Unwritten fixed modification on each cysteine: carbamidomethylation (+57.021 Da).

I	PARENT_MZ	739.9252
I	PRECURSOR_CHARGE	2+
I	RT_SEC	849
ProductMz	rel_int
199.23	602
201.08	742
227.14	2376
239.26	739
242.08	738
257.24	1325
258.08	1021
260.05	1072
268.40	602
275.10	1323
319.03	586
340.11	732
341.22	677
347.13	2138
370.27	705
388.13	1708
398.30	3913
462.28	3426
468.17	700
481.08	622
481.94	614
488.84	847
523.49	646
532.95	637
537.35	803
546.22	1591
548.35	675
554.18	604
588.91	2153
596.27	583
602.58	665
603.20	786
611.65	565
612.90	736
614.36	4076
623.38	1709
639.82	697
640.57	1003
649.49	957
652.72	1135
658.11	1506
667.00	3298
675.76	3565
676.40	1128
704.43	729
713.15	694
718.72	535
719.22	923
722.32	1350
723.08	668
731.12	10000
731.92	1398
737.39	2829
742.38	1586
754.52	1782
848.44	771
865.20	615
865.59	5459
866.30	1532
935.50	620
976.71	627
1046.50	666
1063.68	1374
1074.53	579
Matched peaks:
257.24 y2-H2O
275.10 y2
388.13 y3
398.30 b4
596.27 y5-H2O
614.36 y5
623.38 b6
667.00 b12++
731.12 precursor-H2O++
737.39 b7
742.38 y6
848.44 b8-NH3
865.59 b8
1063.68 y9-H2O or a10
1074.53 b10-NH3
Putative peptide: RGLAPQNKPELQK - 99%
Calculated mass: 1477.8365 Da; Intensity explained: 44%; Bonds covered: 7 of 12; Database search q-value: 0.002; Protein match: Protein FAM107B (Fam107b, Q3TGF2); Organism: Mus musculus; Neutral mass: 1477.836 Da

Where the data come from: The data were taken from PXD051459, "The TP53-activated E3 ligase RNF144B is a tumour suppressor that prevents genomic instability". This sample is of Mus musculus origin. Sample conditions: material: oncogene-expressing (E1A, HRas G12V) mouse embryonic fibroblasts; genotype: control shRNA (Renilla); medium: DMEM with 10% FBS. Proteins were digested with trypsin. Fragmentation: HCD; instrument: Orbitrap Eclipse. Fragment m/z values are accurate only to about 0.5.